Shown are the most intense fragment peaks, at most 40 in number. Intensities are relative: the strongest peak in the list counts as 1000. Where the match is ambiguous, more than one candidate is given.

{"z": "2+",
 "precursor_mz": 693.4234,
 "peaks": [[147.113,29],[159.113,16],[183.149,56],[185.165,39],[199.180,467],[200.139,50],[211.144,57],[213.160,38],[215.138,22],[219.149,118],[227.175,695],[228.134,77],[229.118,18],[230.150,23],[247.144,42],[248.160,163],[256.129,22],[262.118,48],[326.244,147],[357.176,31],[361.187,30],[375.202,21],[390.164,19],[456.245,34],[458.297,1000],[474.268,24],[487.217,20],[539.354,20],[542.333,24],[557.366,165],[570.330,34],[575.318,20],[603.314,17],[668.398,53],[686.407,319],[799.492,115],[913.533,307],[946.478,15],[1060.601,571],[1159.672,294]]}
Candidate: ILVFNIEVPITK
Certainty: very strong, 99%
Mods: none | Elemental formula: C67H112N14O17 | Calculated mass: 1384.8330 Da | Explained intensity: 97% | Bond coverage: 9 of 11 | Source protein: HBS1-like protein (Hbs1l, Q69ZS7) | Residues: 583-594 | Species: Mus musculus | Order not shown by the fragments: P9-I10
Marked peaks:
ion	m/z
y1	147.113
int PI-28	183.149
int LV-28	185.165
a2	199.180
int NI-28	200.139
int PI	211.144
int LV	213.160
int IT	215.138
int VF-28	219.149
b2	227.175
int NI	228.134
int EV	229.118
y2-18	230.150
int VF	247.144
y2	248.160
int FN	262.118
b3	326.244
int NIE	357.176
int VFN	361.187
int FNI	375.202
int NIEV	456.245
y4	458.297
int LVFN	474.268
y5-18	539.354
y5	557.366
b5-17	570.330
y6-18	668.398
y6	686.407
y7	799.492
y8	913.533
y9	1060.601
y10	1159.672

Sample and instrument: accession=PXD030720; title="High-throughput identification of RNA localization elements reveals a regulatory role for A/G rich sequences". Material from Mus musculus was analysed. Sample conditions: material: RNA pull-down eluate from differentiated neuronal cell lysate; extract: desthiobiotinylated RNA affinity purification. The peptides result from digestion with trypsin. Acquisition was done on Q Exactive HF. Fragment peaks have been charge-reduced to 1+ wherever their charge could be determined.